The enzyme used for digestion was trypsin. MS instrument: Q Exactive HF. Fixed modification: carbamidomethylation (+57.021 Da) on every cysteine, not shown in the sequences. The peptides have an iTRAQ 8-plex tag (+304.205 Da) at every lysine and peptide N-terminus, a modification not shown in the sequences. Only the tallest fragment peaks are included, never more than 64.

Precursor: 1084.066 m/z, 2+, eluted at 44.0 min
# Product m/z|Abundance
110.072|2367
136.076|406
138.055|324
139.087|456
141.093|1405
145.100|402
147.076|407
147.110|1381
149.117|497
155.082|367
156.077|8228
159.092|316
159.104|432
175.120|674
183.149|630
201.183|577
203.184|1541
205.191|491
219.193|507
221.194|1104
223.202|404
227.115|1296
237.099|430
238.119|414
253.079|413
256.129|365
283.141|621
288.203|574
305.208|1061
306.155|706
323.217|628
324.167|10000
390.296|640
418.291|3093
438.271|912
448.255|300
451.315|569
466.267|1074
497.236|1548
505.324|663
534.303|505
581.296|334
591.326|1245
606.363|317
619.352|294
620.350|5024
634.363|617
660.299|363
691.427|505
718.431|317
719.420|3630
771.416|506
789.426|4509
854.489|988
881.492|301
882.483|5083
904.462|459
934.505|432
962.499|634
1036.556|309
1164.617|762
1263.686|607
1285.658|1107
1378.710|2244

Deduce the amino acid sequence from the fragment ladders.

Precursor m/z 1084.066 at 2+ works out to 2166.117 Da neutral mass.

With water plus a proton (19.018) as the starting point, the y ladder from the C-terminus reads:
y1 156.077: +137.059 = H
y2 227.115: +71.038 = A
y3 324.167: +97.052 = P
y5 534.303: +210.136 = perhaps L/I + P (order unknown)
y6 591.326: +57.023 = G
y8 789.426: +198.100 = perhaps P + T (order unknown)
y9 904.462: +115.036 = D
y ion 1285.658: +381.196 = a gap (residues unknown)
From the last y ion up to MH+: 881.47 = a gap (residues unknown)

b series (read from the N-terminus; start 1.007, a proton):
b1 418.291: +417.284 = L/I with the terminal +304.21
b2 505.324: +87.033 = S
b3 620.350: +115.026 = D
b4 719.420: +99.070 = V
b5 882.483: +163.063 = Y
b7 1036.556: +154.073 = perhaps G + P (order unknown)
b8 1164.617: +128.061 = Q
b9 1263.686: +99.069 = V
b10 1378.710: +115.024 = D

Combined: LSDVY[154.073]QVD[198.100]G[210.136]PAH. These steps give only the mass of each gap. Each L may be isoleucine.

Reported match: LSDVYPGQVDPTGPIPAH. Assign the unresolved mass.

Gap 154.073 -> PG (154.074)
Gap 198.100 -> PT (198.100)
Gap 210.136 -> PI (210.137)
The whole peptide comes to 2166.126 Da, against 2166.117 measured.

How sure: 99%
Peak assignments:
imm. H 110.072
imm. Y 136.076
int. PG 155.082
y1 156.077
y2 227.115
int. PTG-H2O 238.119
int. PTG 256.129
int. PGQ 283.141
y3-H2O 306.155
y3 324.167
a1 390.296
b1 418.291
int. PTGPI 466.267
int. PGQVD 497.236
b2 505.324
y5 534.303
y6 591.326
b3 620.350
a4 691.427
b4 719.420
y8-H2O 771.416
y8 789.426
a5 854.489
b5 882.483
y9 904.462
b7 1036.556
b8 1164.617
b9 1263.686
y13 1285.658
b10 1378.710